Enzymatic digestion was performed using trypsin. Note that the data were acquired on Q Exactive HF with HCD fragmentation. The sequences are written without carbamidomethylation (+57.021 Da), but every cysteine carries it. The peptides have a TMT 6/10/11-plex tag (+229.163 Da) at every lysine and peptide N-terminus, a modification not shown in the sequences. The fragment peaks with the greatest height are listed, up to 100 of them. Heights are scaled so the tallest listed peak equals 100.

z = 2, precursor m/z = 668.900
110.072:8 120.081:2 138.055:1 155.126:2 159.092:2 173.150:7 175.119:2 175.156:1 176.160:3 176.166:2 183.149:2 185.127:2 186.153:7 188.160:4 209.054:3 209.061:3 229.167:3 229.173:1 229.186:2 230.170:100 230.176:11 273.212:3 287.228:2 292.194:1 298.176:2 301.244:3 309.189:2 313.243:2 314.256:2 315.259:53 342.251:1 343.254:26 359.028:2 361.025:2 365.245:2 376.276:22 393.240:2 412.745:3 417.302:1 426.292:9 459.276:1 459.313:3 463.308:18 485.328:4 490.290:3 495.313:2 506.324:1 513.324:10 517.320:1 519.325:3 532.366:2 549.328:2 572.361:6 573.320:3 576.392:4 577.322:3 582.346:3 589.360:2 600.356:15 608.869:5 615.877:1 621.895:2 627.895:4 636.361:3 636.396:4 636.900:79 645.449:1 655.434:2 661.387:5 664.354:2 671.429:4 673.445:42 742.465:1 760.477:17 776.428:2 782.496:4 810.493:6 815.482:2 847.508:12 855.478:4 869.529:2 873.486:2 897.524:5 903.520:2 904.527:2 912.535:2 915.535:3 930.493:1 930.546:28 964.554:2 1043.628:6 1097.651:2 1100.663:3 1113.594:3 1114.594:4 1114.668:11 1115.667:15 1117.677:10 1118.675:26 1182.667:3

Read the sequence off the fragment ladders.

The precursor m/z of 668.900 at charge 2+ translates to a neutral mass of 1335.785 Da.

y ladder as read from the C-terminus, with water plus a proton (19.018) as the base:
y1 376.276: +357.258 = K(+229.16)
y2 463.308: +87.032 = S
y3 576.392: +113.084 = L/I
y4 673.445: +97.053 = P
y5 760.477: +87.032 = S
y6 847.508: +87.031 = S
Remainder from the last y ion to MH+: 489.28 = a gap consistent with L/I + M(+15.99), or P + Y, after taking off the terminal +229.16

Beginning at a proton (1.007), read the b ions from the N-terminus:
b1 343.254: +342.247 = L/I with the terminal +229.16
b2 490.290: +147.036 = M(+15.99)
b3 577.322: +87.032 = S
b4 664.354: +87.032 = S

The matching peptide is IM[Oxidation]SSPLSK; 1335.784 Da is its calculated mass. The mass differences alone cannot distinguish L from I.

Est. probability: 99%
Peak labels: tag ion at 230.17, internal SPL at 298.18, a1 at 315.26, b1 at 343.25, y1 at 376.28, b2-CH4SO at 426.29, y2 at 463.31, b2 at 490.29, b3-CH4SO at 513.32, a3 at 549.33, y3 at 576.39, b3 at 577.32, b4-CH4SO at 600.36, a4 at 636.36, precursor-CH4SO^2+ at 636.90, y4-H2O at 655.43, b4 at 664.35, y4 at 673.45, y5-H2O at 742.47, y5 at 760.48, b6-CH4SO at 810.49, y6 at 847.51, b7-CH4SO at 897.52, y7-CH4SO at 930.55